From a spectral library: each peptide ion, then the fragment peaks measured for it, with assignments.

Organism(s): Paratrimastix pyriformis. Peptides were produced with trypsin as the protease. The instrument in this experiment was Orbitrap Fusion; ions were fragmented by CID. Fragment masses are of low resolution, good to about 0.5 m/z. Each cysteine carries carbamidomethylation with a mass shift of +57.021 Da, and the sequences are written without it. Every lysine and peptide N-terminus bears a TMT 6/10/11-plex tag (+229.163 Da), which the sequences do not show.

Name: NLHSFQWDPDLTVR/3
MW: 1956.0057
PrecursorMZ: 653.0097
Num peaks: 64
283.8 62
331.3 37
332.3 112
341.2 88 b4^2
341.8 71
376.3 78
392.0 69
400.9 69
405.9 131
414.6 55
415.5 41
423.5 109
457.3 92 b2
465.0 85
469.9 64
478.9 517 b6^2
488.2 165 y4
489.3 91
517.3 49
524.4 38
549.8 84
558.0 122
560.4 118
561.4 43
565.0 60
572.0 188 b7^2
587.3 39
594.3 132 b3
595.4 55 b3 isotope
596.7 44
617.3 48
620.5 136
621.3 231
629.5 999 b8^2
630.6 48
631.3 60
632.3 81
635.3 80
637.5 65
641.5 69
644.3 190
647.2 193 parent-H2O^3
681.4 60 b4
682.4 43
689.4 61
690.3 39
700.3 563 y6
701.4 240 y6 isotope
735.4 135 b10^2
745.3 85
746.2 63
815.4 203 y7
816.4 103 y7 isotope
817.3 40
828.3 72 b5
901.8 55
975.6 41
1001.5 183 y8
1002.8 191
1112.7 37
1130.5 51
1149.7 53
1150.6 100
1151.8 77
Confidence in the match: 99%

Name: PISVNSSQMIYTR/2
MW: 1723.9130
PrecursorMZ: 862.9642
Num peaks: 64
346.9 117
376.3 113
412.4 500 a2
422.2 119 y3-NH3 or b2-H2O
440.2 304 b2
446.4 150
489.3 165
509.2 188 b3-H2O
527.2 367 b3
590.6 125
608.7 276
626.3 163 b4
740.7 141 b5
743.5 120
749.2 128
763.3 140
767.0 133
781.0 158
799.5 259
804.5 110
809.3 999
811.4 125 y6
813.5 111
815.1 219
818.9 160
821.4 149
826.7 133
828.2 111
830.9 367
831.8 301
832.7 149
834.4 157
836.3 119
841.0 499
841.7 509
845.1 550
848.1 201
848.8 181
850.8 348
851.8 433
854.0 739 parent-H2O^2
891.5 115
939.8 124
1044.0 168
1062.6 267
1073.8 160
1099.8 455 y9
1112.0 386
1169.2 130
1173.6 147 b9
1189.3 155
1197.8 142
1198.7 565 y10
1199.8 136 y10 isotope
1215.5 108
1285.7 826 y11
1286.7 271
1495.8 480
1551.0 138 b12
1566.9 119
1568.0 173
1569.9 438
1570.8 448
1571.7 173
Confidence in the match: 99%